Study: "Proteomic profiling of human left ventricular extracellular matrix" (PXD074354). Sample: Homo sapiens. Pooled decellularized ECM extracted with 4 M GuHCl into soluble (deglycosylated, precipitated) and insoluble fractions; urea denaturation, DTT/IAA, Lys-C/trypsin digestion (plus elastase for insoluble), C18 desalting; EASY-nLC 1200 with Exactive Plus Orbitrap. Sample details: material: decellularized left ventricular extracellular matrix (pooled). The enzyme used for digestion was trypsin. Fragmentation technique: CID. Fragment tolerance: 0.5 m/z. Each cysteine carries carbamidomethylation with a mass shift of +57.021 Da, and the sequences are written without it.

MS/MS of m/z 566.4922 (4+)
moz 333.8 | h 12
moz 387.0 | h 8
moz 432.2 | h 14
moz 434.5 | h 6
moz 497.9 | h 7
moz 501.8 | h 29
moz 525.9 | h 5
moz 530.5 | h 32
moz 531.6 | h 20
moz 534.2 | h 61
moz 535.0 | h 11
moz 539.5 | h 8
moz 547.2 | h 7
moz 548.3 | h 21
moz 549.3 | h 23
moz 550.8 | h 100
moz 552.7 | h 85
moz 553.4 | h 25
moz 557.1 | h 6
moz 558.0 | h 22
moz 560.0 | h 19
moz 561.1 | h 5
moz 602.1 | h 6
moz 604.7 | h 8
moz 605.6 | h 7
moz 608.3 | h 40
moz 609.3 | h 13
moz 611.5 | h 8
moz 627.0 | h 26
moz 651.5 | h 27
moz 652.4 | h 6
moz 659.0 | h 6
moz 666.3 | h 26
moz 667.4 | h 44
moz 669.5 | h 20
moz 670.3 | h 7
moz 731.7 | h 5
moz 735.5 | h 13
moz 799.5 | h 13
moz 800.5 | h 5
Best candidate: RAWGHPCEM[Oxidation]CPAQPHPCR
Confidence: low
Could also be: RAWGHP[Oxidation]CEMCPAQPHPCR (very low)
Peak assignments for the first candidate: 333.8 y5++, 432.2 y3, 497.9 b8++, 552.7 y13+++, 608.3 b5, 609.3 b5 M+1, 651.5 b10++, 666.3 y5, 735.5 b12++, 799.5 b13++